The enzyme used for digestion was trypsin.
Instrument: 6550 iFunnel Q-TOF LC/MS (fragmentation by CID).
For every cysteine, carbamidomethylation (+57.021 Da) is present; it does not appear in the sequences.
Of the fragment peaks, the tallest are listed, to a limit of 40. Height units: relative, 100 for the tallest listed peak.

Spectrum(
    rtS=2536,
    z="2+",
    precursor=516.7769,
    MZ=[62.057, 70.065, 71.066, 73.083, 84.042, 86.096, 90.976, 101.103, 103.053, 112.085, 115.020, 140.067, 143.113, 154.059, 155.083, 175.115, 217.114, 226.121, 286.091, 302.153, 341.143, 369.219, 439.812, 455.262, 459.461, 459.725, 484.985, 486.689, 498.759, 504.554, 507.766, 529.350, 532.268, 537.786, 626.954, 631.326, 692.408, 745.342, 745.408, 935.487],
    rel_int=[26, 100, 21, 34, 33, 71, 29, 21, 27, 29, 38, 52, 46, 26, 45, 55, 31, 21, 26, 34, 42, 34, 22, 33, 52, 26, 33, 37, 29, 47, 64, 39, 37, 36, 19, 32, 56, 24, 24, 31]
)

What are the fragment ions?
70.065 -> immonium P; 86.096 -> immonium L/I; 507.766 -> precursor-H2O 2+; 692.408 -> y5; 155.083 -> b2; 341.143 -> b4; 529.350 -> y4; 935.487 -> y8; 112.085 -> immonium R-NH3; 745.342 -> b7; 226.121 -> b3

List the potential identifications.
PGADYQLIR (99%)

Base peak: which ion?
m/z 70.065 = immonium P; the immonium ion of proline.